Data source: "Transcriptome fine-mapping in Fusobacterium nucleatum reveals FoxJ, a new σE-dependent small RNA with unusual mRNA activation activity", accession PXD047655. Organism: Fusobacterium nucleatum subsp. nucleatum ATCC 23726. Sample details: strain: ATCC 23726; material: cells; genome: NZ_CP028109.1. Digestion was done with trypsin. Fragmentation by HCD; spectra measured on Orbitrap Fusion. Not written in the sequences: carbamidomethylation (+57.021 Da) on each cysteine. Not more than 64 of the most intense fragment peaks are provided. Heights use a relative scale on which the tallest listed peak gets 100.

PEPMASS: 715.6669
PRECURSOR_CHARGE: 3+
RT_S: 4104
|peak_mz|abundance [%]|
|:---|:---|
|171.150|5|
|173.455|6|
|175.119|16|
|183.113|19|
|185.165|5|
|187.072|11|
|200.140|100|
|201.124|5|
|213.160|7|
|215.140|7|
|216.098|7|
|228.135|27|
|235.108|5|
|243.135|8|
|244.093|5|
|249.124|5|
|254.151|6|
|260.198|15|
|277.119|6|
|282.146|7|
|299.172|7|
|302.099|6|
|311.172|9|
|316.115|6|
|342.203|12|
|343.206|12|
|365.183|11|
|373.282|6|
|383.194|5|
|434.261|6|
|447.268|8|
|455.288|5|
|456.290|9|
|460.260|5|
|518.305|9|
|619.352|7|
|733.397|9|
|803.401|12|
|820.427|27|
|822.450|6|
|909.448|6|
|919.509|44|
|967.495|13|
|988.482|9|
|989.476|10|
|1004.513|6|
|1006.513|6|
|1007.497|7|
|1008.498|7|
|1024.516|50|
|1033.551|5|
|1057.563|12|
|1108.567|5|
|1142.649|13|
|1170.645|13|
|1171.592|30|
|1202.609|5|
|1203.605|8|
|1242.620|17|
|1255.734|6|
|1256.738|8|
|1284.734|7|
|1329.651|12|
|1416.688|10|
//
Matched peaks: 175.119 y1, 187.072 internal AD, 200.140 a2, 216.098 internal NT, 228.135 b2, 235.108 internal FS, 244.093 internal ADG, 282.146 b3-NH3, 299.172 b3, 302.099 internal DGE, 316.115 internal GEE, 343.206 y3-NH3, 447.268 y4, 518.305 y5, 619.352 y6, 733.397 y7, 803.401 y8-NH3, 820.427 y8, 967.495 y9, 1006.513 y10-H2O, 1007.497 y10-NH3, 1008.498 y10-NH3 isotope, 1024.516 y10, 1171.592 y11, 1242.620 y12, 1329.651 y13, 1416.688 y14
Sequence: NIADGEESSAFGFSNTASGKR (99%)
PTMs: none
Molecular formula: C89H137N27O35
Precursor mass error: +0.9 ppm
Share of listed intensity explained: 57%
Bonds covered: 14 of 20
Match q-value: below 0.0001
Species: Fusobacterium nucleatum
Neutral mass: 2143.979 Da
Residues the ladder does not order: N1-I2, D4-E7, S18-K20